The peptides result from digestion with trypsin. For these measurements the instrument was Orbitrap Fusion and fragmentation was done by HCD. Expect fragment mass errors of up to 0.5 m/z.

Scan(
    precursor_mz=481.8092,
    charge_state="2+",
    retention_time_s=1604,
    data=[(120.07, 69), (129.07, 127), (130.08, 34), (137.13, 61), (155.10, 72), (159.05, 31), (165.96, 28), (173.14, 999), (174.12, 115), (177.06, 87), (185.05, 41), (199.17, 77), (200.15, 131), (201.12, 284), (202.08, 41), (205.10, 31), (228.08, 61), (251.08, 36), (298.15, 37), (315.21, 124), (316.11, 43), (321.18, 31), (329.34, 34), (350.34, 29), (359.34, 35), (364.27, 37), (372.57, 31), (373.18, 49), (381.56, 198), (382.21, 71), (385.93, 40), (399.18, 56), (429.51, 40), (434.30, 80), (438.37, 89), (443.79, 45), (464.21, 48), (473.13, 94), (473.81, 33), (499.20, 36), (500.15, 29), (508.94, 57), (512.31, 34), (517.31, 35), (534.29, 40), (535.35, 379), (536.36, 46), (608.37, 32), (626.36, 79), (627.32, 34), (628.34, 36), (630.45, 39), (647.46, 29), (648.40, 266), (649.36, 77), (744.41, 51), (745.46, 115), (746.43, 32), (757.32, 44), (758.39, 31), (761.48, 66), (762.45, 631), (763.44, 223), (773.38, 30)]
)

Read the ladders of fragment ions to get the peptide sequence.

Neutral mass 961.604 Da (precursor m/z 481.8092, 2+).

From the C-terminus, the y series, with water plus one proton (19.018) as its origin:
y? 155.10: +136.08 = a stretch of undetermined residues
y? 321.18: +166.08 = a stretch of undetermined residues
y? 434.30: +113.12 = L/I
y? 535.35: +101.05 = T
y? 648.40: +113.05 = L/I
y? 762.45: +114.05 = N
Spacing between the final y ion and MH+: 200.16 = a gap, perhaps A + E, or L/I + S, or T + V

For the b series, read from the N-terminus and start from a proton (1.007):
b2 201.12: +200.11 = a gap, perhaps A + E, or L/I + S, or T + V
b3 315.21: +114.09 = N

Sequence with mass gaps: <200.11>NLTL<166.08><136.08>. Mass does not tell L from I, so L stands for either.

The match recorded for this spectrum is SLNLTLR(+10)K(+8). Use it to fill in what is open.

The gap of 200.11 is SL, calculated 200.116.
The gap of 166.08 is R(+10), calculated 166.109.
The gap of 136.08 is K(+8), calculated 136.109.
Calculated mass 961.604 Da; observed 961.604 Da.

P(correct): 0.99
Ion assignments:
  137.13 y1-H2O
  155.10 y1
  173.14 a2
  201.12 b2
  298.15 b3-NH3
  315.21 b3
  321.18 y2
  434.30 y3
  438.37 y7++
  473.13 precursor-H2O++
  512.31 b5-NH3
  517.31 y4-H2O
  535.35 y4
  536.36 y4 isotope
  630.45 y5-H2O
  648.40 y5
  649.36 y5 isotope
  745.46 y6-NH3
  746.43 y6-NH3 isotope
  762.45 y6
  763.44 y6 isotope